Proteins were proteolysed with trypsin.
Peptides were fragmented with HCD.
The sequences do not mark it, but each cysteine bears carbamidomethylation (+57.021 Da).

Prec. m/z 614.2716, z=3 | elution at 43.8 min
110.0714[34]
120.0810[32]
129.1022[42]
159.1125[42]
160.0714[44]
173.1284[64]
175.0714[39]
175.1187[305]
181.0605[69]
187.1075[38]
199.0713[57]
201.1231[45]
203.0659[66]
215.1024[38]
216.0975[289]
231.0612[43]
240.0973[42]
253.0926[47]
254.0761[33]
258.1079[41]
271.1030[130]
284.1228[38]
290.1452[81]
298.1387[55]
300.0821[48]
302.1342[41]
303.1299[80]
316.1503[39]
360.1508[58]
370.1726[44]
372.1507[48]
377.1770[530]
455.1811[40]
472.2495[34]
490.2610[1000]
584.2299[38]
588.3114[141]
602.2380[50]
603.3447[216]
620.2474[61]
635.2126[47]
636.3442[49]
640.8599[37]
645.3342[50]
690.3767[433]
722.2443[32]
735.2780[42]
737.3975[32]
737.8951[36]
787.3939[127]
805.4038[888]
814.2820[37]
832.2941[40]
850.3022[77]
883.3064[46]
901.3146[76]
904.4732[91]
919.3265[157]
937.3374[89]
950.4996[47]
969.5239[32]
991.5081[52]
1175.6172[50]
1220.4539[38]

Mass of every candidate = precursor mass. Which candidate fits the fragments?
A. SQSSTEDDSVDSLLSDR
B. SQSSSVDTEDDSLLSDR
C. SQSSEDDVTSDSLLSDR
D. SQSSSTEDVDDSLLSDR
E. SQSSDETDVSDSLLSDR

Chosen: A (SQSSTEDDSVDSLLSDR).

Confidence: 0.99
Assignments:
int. SV-CO	159.1125
int. SL-CO	173.1284
int. SS	175.0714
y1	175.1187
int. SV	187.1075
b2-NH3	199.0713
int. SL	201.1231
int. DS	203.0659
int. VD	215.1024
b2	216.0975
int. DD	231.0612
int. DSV-H2O	284.1228
y2	290.1452
int. DSL-H2O	298.1387
int. DSV	302.1342
b3	303.1299
int. DSL	316.1503
y3-NH3	360.1508
b4-H2O	372.1507
y3	377.1770
y4-H2O	472.2495
y4	490.2610
b6-H2O	602.2380
y5	603.3447
b6	620.2474
y6	690.3767
b7	735.2780
y7-H2O	787.3939
y7	805.4038
b8-H2O	832.2941
b8	850.3022
y8	904.4732
b9-H2O	919.3265
b9	937.3374
y9	991.5081
b12-H2O	1220.4539